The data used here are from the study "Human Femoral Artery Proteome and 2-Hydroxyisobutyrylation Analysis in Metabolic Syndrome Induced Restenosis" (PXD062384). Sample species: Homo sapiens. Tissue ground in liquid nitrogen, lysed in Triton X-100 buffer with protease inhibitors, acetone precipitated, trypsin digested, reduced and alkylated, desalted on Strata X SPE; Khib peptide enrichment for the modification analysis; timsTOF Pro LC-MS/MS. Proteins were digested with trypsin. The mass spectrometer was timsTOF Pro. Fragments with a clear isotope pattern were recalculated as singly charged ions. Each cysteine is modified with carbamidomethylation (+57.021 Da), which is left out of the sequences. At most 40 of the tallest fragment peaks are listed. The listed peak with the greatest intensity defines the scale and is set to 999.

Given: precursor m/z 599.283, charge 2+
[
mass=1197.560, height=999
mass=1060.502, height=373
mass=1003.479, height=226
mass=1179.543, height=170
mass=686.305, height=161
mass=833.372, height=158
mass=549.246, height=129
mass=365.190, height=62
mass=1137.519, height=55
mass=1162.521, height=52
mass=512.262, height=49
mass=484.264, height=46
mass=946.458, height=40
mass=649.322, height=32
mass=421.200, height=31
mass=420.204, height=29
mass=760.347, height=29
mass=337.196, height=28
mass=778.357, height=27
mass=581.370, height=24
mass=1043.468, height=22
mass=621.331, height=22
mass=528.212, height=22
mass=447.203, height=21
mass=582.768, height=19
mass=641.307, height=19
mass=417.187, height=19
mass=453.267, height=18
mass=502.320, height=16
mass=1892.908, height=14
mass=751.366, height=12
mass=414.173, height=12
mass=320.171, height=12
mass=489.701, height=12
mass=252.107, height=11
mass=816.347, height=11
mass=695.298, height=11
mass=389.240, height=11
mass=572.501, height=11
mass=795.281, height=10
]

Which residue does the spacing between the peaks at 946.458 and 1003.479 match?
It works out to 57.021, which fits glycine (G) (residue mass 57.021).

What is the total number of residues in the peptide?
Its length is 10 residues.

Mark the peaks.
y3 at 420.204; y4 at 549.246; y5 at 686.305; y6 at 833.372; y6²⁺ at 417.187; y7 at 946.458; y8 at 1003.479; y9 at 1060.502; b3 at 252.107; b4 at 365.190; b5 at 512.262; b6 at 649.322; b7 at 778.357; y6-NH3 at 816.347; y9-NH3 at 1043.468; b7-H2O at 760.347; a4 at 337.196; a5 at 484.264; parent at 1197.560

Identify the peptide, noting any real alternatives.
HGGLFHENMR (very high)

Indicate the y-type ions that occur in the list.
y3, y4, y5, y6, y7, y8 and y9.